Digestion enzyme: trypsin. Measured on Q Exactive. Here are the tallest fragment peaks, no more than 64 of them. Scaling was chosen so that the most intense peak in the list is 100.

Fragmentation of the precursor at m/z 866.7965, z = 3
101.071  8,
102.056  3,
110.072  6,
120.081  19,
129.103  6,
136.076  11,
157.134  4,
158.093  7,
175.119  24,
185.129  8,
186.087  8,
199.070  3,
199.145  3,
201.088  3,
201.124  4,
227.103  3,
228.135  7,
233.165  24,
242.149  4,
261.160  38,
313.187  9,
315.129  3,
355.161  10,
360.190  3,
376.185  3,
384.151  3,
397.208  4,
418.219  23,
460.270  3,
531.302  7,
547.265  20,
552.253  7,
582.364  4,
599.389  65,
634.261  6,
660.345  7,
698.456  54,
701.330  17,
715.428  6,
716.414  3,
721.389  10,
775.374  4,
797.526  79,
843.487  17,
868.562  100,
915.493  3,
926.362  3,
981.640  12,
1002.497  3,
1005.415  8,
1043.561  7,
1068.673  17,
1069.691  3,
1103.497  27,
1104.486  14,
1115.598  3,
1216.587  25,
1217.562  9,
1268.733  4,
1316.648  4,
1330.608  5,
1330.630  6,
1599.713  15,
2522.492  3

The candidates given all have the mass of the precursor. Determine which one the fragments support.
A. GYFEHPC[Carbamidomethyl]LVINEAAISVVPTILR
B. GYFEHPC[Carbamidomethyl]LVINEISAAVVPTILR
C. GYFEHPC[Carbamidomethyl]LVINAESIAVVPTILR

Answer: C
Matched b and y ions per candidate: 11 for A, 11 for B and 13 for C.

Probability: 99%
Interpreted peaks:
m/z 868.562: y8+
m/z 797.526: y7+
m/z 599.389: y5+
m/z 698.456: y6+
m/z 1103.497: b9+
m/z 1216.587: b10+
m/z 175.119: y1+
m/z 120.081: Imm-F
m/z 701.330: b12++
m/z 1068.673: y10+
m/z 1599.713: b14-H2O+
m/z 981.640: y9+
m/z 136.076: Imm-Y
m/z 185.129: int IA
m/z 186.087: int NA
m/z 552.253: b9++
m/z 158.093: y1-NH3+
m/z 228.135: int IN
m/z 110.072: Imm-H
m/z 634.261: b5+
m/z 1330.630: b11+
m/z 201.124: int SI
m/z 157.134: int IA-CO
m/z 582.364: y5-NH3+
m/z 102.056: Imm-E
m/z 201.088: int AE
m/z 315.129: int NAE
m/z 199.145: int VV